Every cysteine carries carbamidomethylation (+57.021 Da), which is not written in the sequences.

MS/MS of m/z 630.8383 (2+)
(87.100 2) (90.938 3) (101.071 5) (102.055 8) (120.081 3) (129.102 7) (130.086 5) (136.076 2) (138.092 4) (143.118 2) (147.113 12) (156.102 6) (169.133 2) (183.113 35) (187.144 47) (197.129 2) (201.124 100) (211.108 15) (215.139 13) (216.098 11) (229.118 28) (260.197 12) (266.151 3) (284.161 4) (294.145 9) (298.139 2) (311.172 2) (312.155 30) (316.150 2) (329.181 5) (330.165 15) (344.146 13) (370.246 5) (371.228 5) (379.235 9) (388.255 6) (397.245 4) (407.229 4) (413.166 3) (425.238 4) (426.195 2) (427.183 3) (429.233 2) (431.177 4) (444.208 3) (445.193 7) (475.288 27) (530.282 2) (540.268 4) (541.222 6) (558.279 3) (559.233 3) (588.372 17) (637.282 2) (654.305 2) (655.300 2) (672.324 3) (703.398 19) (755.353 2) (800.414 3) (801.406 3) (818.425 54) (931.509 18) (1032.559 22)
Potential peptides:
- EVTLDDISQIK, 99%
Chemical formula: C54H93N13O21; Theoretical neutral mass: 1259.6609 Da; Intensity explained: 82%; Cleavages seen: 9 of 10; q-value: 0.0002
Annotation: y1 at 147.113, y2 at 260.197, y3 at 388.255, y4 at 475.288, y5 at 588.372, y6 at 703.398, y7 at 818.425, y8 at 931.509, y9 at 1032.559, b2 at 229.118, b3 at 330.165, b5 at 558.279, y1-H2O at 129.102, y1-NH3 at 130.086, y3-H2O at 370.246, y3-NH3 at 371.228, y7-H2O at 800.414, y7-NH3 at 801.406, b2-H2O at 211.108, b3-H2O at 312.155, b4-H2O at 425.238, b5-H2O at 540.268, a1 at 102.055, a2 at 201.124, a5 at 530.282, int(TL-CO) at 187.144, int(TL-H2O) at 197.129, int(TL) at 215.139, int(SQ) at 216.098, int(DIS-H2O) at 298.139, int(ISQ-H2O) at 311.172, int(DIS) at 316.150, int(ISQ) at 329.181, int(LDD) at 344.146, int(VTLD) at 429.233, int(DDIS) at 431.177, int(DISQ) at 444.208, int(TLDD) at 445.193, imm. Q at 101.071

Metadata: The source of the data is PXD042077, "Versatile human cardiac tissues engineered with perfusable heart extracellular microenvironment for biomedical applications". Material from Sus scrofa domesticus was analysed. Conditions of this sample: material: decellularized heart extracellular matrix hydrogel. The protease used was trypsin. Data were collected with HCD fragmentation on Q Exactive HF.